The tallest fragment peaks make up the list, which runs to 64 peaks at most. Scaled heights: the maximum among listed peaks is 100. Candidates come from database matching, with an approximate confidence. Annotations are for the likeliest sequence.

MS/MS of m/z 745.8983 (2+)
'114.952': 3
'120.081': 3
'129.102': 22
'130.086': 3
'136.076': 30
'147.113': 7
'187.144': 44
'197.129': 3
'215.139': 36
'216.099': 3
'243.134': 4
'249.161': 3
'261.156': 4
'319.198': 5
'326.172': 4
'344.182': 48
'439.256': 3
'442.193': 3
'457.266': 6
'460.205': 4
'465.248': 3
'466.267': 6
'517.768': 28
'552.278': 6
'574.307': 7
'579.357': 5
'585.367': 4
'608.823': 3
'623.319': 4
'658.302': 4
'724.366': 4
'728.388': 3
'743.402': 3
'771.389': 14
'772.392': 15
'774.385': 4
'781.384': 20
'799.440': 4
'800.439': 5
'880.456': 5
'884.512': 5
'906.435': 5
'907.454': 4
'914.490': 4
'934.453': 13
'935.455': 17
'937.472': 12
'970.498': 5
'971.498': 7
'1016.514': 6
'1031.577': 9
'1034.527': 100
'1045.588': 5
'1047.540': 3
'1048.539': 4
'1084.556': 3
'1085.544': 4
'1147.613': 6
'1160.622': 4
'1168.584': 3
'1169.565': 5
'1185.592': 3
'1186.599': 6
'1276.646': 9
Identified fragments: 120.081 (imm. F), 129.102 (y1-H2O), 130.086 (y1-NH3), 147.113 (y1), 187.144 (a2), 197.129 (b2-H2O), 215.139 (b2), 216.099 (int. ASG), 243.134 (int. IE), 261.156 (y3), 326.172 (b3-H2O), 344.182 (b3), 439.256 (b4-H2O), 457.266 (b4), 465.248 (y5), 517.768 (y12^2), 552.278 (y6), 574.307 (y13^2), 623.319 (y7), 724.366 (y8), 781.384 (y9), 880.456 (y10), 937.472 (y11), 1016.514 (y12-H2O), 1034.527 (y12), 1147.613 (y13), 1276.646 (y14)
Best candidate: TIELPGVGTASGFGGK [0.99]
Error: +2.9 ppm
Backbone bonds with an ion: 12 of 15
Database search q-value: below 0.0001
Protein match: prolyl oligopeptidase (Celly_1179, F0RG41)
Position in protein: 379-394
Protein's organism: Cellulophaga lytica
Order taken from the database: T1-I2, G12-F13
Likely co-fragmented peptide: KVEGDELYITNGNGYLFTAK/3 at m/z 744.71, with 319.198 (y3), 466.267 (y4), 658.302 (b6), 771.389 (b7), 799.440 (y7), 934.453 (b8), 970.498 (y9), 1047.540 (b9), 1185.592 (y11)

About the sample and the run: The study's record names Cellulophaga lytica and Pseudosulfitobacter pseudonitzschiae. Recorded for this sample: material: cells from agar colonies; medium: RMAR agar (1.2% agar). Digestion of the proteins employed trypsin. Spectra were acquired by HCD fragmentation; the instrument was Orbitrap Exploris 480.